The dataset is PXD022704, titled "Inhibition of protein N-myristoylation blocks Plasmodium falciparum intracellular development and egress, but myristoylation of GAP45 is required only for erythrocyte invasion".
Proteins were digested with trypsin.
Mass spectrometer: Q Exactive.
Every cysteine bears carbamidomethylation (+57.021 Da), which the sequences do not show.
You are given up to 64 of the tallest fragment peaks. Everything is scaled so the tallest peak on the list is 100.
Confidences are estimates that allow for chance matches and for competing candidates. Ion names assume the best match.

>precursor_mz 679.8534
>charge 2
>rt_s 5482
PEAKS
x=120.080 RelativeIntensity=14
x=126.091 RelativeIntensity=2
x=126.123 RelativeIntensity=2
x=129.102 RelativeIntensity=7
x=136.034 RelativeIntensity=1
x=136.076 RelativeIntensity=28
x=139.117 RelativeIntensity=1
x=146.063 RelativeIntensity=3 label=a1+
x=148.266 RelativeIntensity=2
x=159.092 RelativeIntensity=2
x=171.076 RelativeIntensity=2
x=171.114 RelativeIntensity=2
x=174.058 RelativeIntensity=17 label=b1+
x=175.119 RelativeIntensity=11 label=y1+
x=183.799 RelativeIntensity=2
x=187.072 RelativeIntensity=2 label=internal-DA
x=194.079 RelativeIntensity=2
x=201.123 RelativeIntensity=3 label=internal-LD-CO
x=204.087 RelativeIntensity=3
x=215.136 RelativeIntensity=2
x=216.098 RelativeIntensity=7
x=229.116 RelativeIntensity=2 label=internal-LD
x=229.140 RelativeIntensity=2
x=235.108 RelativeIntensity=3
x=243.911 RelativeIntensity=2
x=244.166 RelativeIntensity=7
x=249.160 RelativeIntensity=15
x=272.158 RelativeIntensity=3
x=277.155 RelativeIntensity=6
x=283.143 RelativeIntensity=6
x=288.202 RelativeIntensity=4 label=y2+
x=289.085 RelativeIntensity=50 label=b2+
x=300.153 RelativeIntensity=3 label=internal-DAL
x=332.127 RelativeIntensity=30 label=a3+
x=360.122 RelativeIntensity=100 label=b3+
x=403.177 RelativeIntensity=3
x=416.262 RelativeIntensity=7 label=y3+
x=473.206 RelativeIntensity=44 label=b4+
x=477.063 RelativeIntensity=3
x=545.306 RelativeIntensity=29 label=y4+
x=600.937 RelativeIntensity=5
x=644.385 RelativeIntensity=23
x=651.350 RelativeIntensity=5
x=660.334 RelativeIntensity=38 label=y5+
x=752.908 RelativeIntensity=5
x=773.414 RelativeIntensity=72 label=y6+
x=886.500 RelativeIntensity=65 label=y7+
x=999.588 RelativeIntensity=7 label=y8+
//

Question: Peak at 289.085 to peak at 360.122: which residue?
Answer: The spacing of 71.037 matches alanine (A), whose residue mass is 71.037.

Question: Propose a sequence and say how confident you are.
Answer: [+42.0106]-MDALILDEQIR, almost certain

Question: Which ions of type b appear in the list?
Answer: b1, b2, b3 and b4.

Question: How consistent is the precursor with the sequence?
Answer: Calculated m/z: 679.8529; error: +0.8 ppm.